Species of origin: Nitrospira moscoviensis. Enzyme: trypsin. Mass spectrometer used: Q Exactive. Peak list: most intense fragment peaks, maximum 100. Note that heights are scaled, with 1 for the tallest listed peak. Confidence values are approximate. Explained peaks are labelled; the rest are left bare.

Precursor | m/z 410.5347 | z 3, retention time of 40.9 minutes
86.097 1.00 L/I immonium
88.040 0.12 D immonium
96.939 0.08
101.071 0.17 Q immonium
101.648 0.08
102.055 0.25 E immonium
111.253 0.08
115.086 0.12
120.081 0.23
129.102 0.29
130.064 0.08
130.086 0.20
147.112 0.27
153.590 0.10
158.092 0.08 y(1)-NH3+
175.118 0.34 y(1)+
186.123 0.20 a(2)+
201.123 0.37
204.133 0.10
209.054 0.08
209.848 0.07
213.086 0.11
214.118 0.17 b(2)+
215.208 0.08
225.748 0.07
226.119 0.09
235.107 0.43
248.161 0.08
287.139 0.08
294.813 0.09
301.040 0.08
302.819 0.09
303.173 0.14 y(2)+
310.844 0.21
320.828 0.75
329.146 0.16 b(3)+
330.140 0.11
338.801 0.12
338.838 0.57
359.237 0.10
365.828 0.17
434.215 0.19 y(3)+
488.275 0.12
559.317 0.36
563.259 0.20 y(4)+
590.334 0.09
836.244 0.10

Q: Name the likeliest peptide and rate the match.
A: NVDLPQEMQR
How sure: firm, 99%

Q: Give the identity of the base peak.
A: The peak at m/z 86.097 is the ion L/I immonium, which here means the immonium ion of leucine or isoleucine.